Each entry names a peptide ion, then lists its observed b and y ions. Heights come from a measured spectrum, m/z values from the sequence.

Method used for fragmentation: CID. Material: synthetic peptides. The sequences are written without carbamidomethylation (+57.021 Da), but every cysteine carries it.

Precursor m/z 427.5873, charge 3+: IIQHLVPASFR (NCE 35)
175.119 ... 2% (y1), 227.175 ... 7% (b2), 289.158 ... 95% (y5^2), 303.192 ... 3% (b5^2), 338.692 ... 76% (y6^2), 352.726 ... 90% (b6^2), 395.235 ... 2% (y7^2), 401.253 ... 4% (b7^2), 409.219 ... 15% (y3), 436.771 ... 2% (b8^2),
480.257 ... 5% (y4), 492.293 ... 1% (b4), 527.793 ... 20% (y9^2), 553.821 ... 1% (b10^2), 577.309 ... 100% (y5), 584.335 ... 13% (y10^2), 605.377 ... 5% (b5), 704.445 ... 42% (b6)

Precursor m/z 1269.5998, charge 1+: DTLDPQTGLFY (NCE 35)
600.303 ... 3% (y5), 670.304 ... 4% (b6), 771.352 ... 10% (b7), 825.414 ... 61% (y7), 828.373 ... 11% (b8), 940.441 ... 8% (y8), 941.457 ... 76% (b9), 1053.525 ... 5% (y9), 1088.526 ... 100% (b10)

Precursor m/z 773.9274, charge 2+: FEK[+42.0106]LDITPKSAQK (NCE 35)
275.171 ... 2% (y2), 277.118 ... 5% (b2), 346.208 ... 3% (y3), 433.241 ... 14% (y4), 447.224 ... 71% (b3), 494.277 ... 2% (y9^2), 560.308 ... 17% (b4), 561.336 ... 7% (y5), 635.872 ... 72% (y11^2), 636.845 ... 5% (b11^2),
658.388 ... 93% (y6), 675.335 ... 32% (b5), 700.393 ... 11% (y12^2), 759.436 ... 80% (y7), 788.419 ... 13% (b6), 872.520 ... 57% (y8), 889.467 ... 24% (b7), 987.547 ... 100% (y9), 1100.631 ... 61% (y10), 1114.614 ... 2% (b9),
1201.646 ... 4% (b10), 1270.737 ... 7% (y11), 1272.683 ... 9% (b11), 1399.779 ... 1% (y12), 1400.742 ... 12% (b12)

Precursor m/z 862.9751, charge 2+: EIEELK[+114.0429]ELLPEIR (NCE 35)
288.203 ... 12% (y2), 372.177 ... 2% (b3), 417.246 ... 1% (y3), 501.219 ... 2% (b4), 514.298 ... 100% (y4), 612.869 ... 1% (y9^2), 614.303 ... 3% (b5), 627.382 ... 26% (y5), 677.390 ... 2% (y10^2), 740.466 ... 8% (y6),
741.912 ... 4% (y11^2), 869.509 ... 8% (y7), 985.484 ... 2% (b7), 1098.568 ... 11% (b8), 1111.647 ... 9% (y8), 1211.652 ... 54% (b9), 1224.731 ... 3% (y9), 1353.774 ... 2% (y10), 1437.747 ... 1% (b11), 1550.831 ... 3% (b12)

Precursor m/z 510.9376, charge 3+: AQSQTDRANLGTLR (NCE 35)
200.103 ... 8% (b2), 287.135 ... 1% (b3), 429.707 ... 1% (b8^2), 446.272 ... 12% (y4), 450.772 ... 4% (y8^2), 486.728 ... 4% (b9^2), 543.270 ... 9% (b10^2), 558.810 ... 5% (y10^2), 559.356 ... 7% (y5), 622.839 ... 21% (y11^2),
666.355 ... 100% (y12^2), 673.399 ... 1% (y6)

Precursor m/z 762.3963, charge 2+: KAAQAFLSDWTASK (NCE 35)
234.145 ... 9% (y2), 271.176 ... 9% (b3), 305.182 ... 15% (y3), 365.716 ... 2% (b7^2), 399.235 ... 6% (b4), 406.230 ... 21% (y4), 454.230 ... 5% (y8^2), 470.272 ... 13% (b5), 527.764 ... 2% (y9^2), 559.785 ... 3% (b10^2),
592.309 ... 100% (y5), 610.309 ... 3% (b11^2), 617.341 ... 34% (b6), 627.312 ... 2% (y11^2), 645.828 ... 5% (b12^2), 662.830 ... 4% (y12^2), 689.344 ... 6% (b13^2), 698.349 ... 2% (y13^2), 707.336 ... 18% (y6), 730.425 ... 51% (b7),
794.368 ... 79% (y7), 817.457 ... 12% (b8), 907.452 ... 65% (y8), 932.484 ... 91% (b9), 1054.520 ... 89% (y9), 1118.563 ... 15% (b10), 1125.557 ... 78% (y10), 1219.611 ... 23% (b11), 1253.616 ... 23% (y11), 1290.648 ... 33% (b12),
1324.653 ... 45% (y12), 1377.680 ... 18% (b13), 1395.690 ... 48% (y13)

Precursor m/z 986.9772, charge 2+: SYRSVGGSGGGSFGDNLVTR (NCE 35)
375.235 ... 1% (y3), 407.204 ... 5% (b3), 488.319 ... 3% (y4), 494.236 ... 2% (b4), 593.304 ... 3% (b5), 602.362 ... 87% (y5), 650.326 ... 2% (b6), 707.347 ... 2% (b7), 717.389 ... 3% (y6), 743.321 ... 2% (b16^2),
774.410 ... 5% (y7), 783.879 ... 2% (y17^2), 794.379 ... 2% (b8), 799.863 ... 2% (b17^2), 851.401 ... 2% (b9), 861.930 ... 4% (y18^2), 908.422 ... 3% (b10), 921.479 ... 4% (y8), 943.461 ... 2% (y19^2), 965.444 ... 11% (b11),
1008.511 ... 3% (y9), 1052.476 ... 3% (b12), 1065.532 ... 4% (y10), 1122.554 ... 4% (y11), 1179.575 ... 8% (y12), 1199.544 ... 3% (b13), 1256.565 ... 3% (b14), 1266.607 ... 5% (y13), 1323.629 ... 6% (y14), 1371.592 ... 100% (b15),
1380.650 ... 18% (y15), 1479.719 ... 5% (y16), 1485.635 ... 4% (b16), 1566.751 ... 10% (y17), 1598.719 ... 3% (b17), 1697.788 ... 5% (b18), 1798.835 ... 3% (b19)